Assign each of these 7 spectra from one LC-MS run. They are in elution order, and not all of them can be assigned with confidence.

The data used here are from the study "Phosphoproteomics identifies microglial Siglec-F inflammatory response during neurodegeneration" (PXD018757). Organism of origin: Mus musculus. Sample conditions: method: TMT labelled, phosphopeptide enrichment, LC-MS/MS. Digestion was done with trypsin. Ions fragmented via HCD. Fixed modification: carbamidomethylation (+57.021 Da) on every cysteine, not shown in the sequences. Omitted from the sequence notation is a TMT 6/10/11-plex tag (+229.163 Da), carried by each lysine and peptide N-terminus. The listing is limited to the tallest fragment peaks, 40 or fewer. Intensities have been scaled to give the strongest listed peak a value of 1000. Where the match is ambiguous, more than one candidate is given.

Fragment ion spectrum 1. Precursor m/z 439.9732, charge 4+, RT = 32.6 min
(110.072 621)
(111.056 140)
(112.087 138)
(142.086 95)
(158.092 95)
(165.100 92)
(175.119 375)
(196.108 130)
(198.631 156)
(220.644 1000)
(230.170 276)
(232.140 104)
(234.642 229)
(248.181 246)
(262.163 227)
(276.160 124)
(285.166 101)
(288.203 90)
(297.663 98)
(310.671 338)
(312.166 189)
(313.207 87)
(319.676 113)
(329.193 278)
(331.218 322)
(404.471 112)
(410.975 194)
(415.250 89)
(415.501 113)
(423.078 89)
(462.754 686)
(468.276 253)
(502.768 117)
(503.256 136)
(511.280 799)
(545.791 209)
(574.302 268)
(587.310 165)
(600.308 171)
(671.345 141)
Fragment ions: 175.119 y1, 232.140 y2, 329.193 y3, 165.100 y3++, 503.256 y5, 600.308 y6, 671.345 y7, 462.754 y9++, 511.280 y10++, 331.218 b1, 468.276 b2, 234.642 b2++, 285.166 b3++, 158.092 y1-NH3, 312.166 y3-NH3, 502.768 y10-NH3++, 545.791 y11-H3PO4++, 276.160 b3-H2O++, 319.676 b4-H3PO4++, 110.072 imm H, 112.087 imm R-NH3, 230.170 intact tag
Top candidate: THTS[+79.9663]PPRAPSSPGR
Certainty: secure, 98%
Runners-up: nothing close

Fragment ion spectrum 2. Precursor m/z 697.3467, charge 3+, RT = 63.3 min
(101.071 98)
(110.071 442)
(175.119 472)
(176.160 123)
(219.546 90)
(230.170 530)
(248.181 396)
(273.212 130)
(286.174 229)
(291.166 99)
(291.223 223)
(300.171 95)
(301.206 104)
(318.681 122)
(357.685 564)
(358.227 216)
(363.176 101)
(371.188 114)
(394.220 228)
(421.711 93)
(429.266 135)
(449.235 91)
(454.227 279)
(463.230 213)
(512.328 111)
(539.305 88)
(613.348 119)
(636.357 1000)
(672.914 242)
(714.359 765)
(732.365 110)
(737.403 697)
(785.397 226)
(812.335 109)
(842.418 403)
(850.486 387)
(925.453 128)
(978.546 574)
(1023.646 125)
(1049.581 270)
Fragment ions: 175.119 y1, 539.305 y4, 636.357 y5, 318.681 y5++, 737.403 y6, 850.486 y7, 978.546 y9, 1049.581 y10, 358.227 b1, 429.266 b2, 812.335 b5, 394.220 y3-NH3, 714.359 b5-H3PO4, 785.397 b6-H3PO4, 842.418 b7-H3PO4, 286.174 int ALT, 363.176 int PQH, 101.071 imm Q, 110.071 imm H, 230.170 intact tag
Top candidate: QAS[+79.9663]TDAGTAGALTPQHVR
Certainty: favoured, 75%
Runners-up: QAST[+79.9663]DAGTAGALTPQHVR [outside chance, 25%]

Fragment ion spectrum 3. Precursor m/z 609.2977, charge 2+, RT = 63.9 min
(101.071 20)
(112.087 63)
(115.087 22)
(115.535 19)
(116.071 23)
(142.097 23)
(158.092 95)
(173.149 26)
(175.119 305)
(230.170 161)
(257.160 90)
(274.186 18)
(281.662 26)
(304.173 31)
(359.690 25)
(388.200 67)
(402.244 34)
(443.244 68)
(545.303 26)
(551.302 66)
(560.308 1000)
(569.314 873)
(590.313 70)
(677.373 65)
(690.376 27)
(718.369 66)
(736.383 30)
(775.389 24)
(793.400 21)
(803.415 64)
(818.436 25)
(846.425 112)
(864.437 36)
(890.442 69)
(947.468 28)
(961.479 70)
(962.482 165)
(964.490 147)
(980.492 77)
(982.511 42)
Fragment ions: 175.119 y1, 274.186 y2, 402.244 y4, 677.373 y6, 158.092 y1-NH3, 257.160 y2-NH3, 803.415 y8-H3PO4, 443.244 b3-H3PO4, 590.313 b4-H3PO4, 718.369 b5-H3PO4, 775.389 b6-H3PO4, 846.425 b7-H3PO4, 560.308 prec-H3PO4++, 101.071 imm Q, 112.087 imm R-NH3, 230.170 intact tag
Top candidate: SGS[+79.9663]FQGAVR
Certainty: favoured, 75%
Runners-up: S[+79.9663]GSFQGAVR [outside chance, 25%]

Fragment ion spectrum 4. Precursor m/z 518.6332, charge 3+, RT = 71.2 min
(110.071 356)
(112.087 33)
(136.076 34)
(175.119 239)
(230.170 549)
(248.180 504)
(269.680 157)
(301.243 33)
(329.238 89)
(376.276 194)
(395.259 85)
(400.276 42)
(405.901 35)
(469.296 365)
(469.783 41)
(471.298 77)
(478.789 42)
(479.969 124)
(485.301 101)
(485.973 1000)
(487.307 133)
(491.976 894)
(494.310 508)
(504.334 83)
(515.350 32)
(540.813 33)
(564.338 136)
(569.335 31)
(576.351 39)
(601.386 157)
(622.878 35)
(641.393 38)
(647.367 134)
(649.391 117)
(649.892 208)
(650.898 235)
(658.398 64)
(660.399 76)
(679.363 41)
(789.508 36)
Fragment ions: 175.119 y1, 789.508 y5, 395.259 y5++, 494.310 y7++, 329.238 b1, 400.276 b2, 515.350 y2-NH3, 485.301 y7-H2O++, 564.338 y9-H3PO4++, 469.296 b3-H3PO4, 641.393 b9-H3PO4++, 301.243 a1, 485.973 prec-H3PO4+++, 112.087 imm R-NH3, 230.170 intact tag
Top candidate: VAS[+79.9663]PTSGLKR
Certainty: probable, 90%
Runners-up: VASPT[+79.9663]SGLKR [outside chance, 10%]

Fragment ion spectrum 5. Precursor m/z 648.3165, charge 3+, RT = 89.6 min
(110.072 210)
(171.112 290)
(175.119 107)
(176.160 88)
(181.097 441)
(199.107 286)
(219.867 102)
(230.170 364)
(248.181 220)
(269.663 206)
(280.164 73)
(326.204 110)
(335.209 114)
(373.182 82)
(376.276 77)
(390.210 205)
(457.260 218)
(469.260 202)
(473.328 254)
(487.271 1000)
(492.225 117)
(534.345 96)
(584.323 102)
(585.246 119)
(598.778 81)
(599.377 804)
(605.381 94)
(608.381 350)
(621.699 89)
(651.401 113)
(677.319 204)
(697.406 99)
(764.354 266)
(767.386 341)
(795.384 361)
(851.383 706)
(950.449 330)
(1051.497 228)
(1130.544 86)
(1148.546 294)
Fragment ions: 175.119 y1, 390.210 y3, 677.319 y6, 764.354 y7, 851.383 y8, 950.449 y9, 1051.497 y10, 1148.546 y11, 585.246 b3, 795.384 b5, 373.182 y3-NH3, 1130.544 y11-H2O, 487.271 b3-H3PO4, 584.323 b4-H3PO4, 697.406 b5-H3PO4, 767.386 a5, 171.112 int PT-CO, 181.097 int PT-H2O, 199.107 int PT, 230.170 intact tag
Top candidate: SST[+79.9663]PLPTVSSSAENTR
Certainty: uncertain, 45%
Runners-up: SS[+79.9663]TPLPTVSSSAENTR [outside chance, 30%]; S[+79.9663]STPLPTVSSSAENTR [outside chance, 20%]

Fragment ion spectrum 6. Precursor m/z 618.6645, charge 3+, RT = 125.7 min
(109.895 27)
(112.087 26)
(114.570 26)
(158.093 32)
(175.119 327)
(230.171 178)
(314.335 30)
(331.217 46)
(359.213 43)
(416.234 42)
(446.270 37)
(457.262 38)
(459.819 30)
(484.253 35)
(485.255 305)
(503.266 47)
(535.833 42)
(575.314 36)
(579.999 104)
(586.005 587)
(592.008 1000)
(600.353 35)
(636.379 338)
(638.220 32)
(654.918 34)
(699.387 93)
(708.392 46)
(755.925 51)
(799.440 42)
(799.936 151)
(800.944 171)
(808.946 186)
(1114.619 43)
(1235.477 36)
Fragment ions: 175.119 y1, 446.270 y4, 575.314 y5, 636.379 y9++, 359.213 b1, 416.234 b2, 158.093 y1-NH3, 485.255 b3-H3PO4, 699.387 b9-H3PO4++, 755.925 b10-H3PO4++, 331.217 a1, 586.005 prec-H3PO4+++, 112.087 imm R-NH3, 230.171 intact tag
Top candidate: EGS[+79.9663]PLKEESLAR
Certainty: probable, 95%
Runners-up: EGSPLKEES[+79.9663]LAR [outside chance, 5%]

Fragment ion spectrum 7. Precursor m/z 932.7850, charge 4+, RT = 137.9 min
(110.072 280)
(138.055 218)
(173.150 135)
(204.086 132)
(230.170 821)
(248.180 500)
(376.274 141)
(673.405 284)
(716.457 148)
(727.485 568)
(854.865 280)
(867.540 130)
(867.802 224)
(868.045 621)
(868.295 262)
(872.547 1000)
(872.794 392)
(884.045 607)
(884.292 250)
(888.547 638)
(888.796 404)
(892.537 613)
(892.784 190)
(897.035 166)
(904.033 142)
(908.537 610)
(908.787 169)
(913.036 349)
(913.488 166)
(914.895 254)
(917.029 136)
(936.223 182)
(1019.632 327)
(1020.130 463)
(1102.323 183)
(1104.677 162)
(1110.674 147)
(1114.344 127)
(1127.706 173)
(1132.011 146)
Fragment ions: 376.274 y1, 673.405 y4, 1127.706 y6, 1019.632 y12++, 867.802 b14+++, 1110.674 y6-NH3, 727.485 b3-H3PO4, 230.170 intact tag, 1020.130 y12++ M+1
Top candidate: AKS[+79.9663]PM[+15.9949]PKS[+79.9663]PVEEVKPKPEAK
Certainty: probable, 90%
Runners-up: nothing close